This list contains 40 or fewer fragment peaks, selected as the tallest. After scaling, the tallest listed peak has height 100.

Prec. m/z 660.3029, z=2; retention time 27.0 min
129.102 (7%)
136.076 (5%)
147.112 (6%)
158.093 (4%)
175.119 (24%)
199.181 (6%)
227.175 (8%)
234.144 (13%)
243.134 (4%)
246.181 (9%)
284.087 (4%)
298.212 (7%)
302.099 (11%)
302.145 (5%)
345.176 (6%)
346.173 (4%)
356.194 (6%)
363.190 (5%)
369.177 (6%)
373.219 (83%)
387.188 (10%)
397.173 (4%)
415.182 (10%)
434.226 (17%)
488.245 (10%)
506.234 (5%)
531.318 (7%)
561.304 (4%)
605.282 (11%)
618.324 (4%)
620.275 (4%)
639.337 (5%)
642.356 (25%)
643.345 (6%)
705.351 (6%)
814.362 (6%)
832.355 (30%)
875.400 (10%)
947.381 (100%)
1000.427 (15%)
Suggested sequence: YRGEGGPDDPTR - 0.99
PTMs: none
Molecular formula: C54H82N18O21
Error: +0.8 ppm
Cleavages seen: 6 of 11
Peaks accounted for: {"immonium Y": 136.076, "y1-NH3": 158.093, "y1": 175.119, "y3-NH3": 356.194, "y3": 373.219, "y4": 488.245, "b4": 506.234, "b6": 620.275, "y8": 814.362, "b8": 832.355, "b9": 947.381, "y10": 1000.427}

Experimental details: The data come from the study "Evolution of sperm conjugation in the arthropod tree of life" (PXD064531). Sample details: organism: Cuerna striata; material: spermatostyles (pooled from several males); extract: SDS-PAGE gel slice, in-gel tryptic digest; fraction: gel slice 3. The proteins underwent trypsin digestion. Instrument used: Orbitrap Fusion Lumos.